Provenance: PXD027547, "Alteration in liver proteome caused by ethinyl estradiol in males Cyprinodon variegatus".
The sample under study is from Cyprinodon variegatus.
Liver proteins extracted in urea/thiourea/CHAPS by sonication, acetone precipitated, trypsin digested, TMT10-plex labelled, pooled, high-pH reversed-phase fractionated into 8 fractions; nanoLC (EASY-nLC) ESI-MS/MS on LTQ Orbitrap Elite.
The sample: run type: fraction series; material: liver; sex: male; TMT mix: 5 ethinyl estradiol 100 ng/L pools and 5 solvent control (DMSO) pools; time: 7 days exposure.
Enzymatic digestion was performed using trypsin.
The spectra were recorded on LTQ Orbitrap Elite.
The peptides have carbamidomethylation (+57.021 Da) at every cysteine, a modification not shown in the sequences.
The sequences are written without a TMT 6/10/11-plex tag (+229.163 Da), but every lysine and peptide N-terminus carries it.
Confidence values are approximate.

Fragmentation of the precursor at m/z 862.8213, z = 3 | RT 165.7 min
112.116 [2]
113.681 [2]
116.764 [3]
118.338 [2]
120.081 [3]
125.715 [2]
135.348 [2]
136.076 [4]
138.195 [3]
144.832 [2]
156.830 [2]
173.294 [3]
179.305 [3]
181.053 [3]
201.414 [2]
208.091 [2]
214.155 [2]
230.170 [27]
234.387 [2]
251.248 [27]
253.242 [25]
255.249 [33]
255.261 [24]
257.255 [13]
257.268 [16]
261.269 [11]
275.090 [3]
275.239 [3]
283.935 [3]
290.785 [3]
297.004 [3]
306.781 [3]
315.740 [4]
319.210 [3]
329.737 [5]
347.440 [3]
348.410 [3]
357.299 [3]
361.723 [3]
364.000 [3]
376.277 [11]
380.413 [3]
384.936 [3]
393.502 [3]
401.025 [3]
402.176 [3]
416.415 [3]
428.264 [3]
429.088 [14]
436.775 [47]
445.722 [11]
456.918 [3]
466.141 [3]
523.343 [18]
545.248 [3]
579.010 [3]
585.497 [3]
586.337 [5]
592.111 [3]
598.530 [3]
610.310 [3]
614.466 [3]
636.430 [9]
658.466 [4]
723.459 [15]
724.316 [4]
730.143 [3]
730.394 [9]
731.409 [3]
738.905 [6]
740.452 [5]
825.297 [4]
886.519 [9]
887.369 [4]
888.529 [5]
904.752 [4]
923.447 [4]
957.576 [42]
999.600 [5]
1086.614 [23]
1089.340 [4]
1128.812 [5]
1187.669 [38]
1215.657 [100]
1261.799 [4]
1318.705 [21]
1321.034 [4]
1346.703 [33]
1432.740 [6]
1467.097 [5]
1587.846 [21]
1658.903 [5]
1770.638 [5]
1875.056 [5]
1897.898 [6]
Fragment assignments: 376.28 (y1), 523.34 (y2), 636.43 (y3), 723.46 (y4), 886.52 (y5), 999.60 (y6), 658.47 (b2), 329.74 (b2^2), 957.58 (b5), 1086.61 (b6), 1215.66 (b7), 1346.70 (b8), 730.39 (b9^2), 1587.85 (b10), 1187.67 (a7), 1318.71 (a8), 120.08 (imm(F)), 136.08 (imm(Y)), 230.17 (cleaved tag)
Proposed peptides: {"AKPSDEEMLQLYSLFK": "confident"}
Mods: only the fixed ones | Elemental formula: C110[13C]12H195N22[15N]3O33S | Calculated mass: 2585.4383 Da | Explained intensity: 47% | Cleavages seen: 12 of 15 | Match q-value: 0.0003 | Observed mass: 2585.442 Da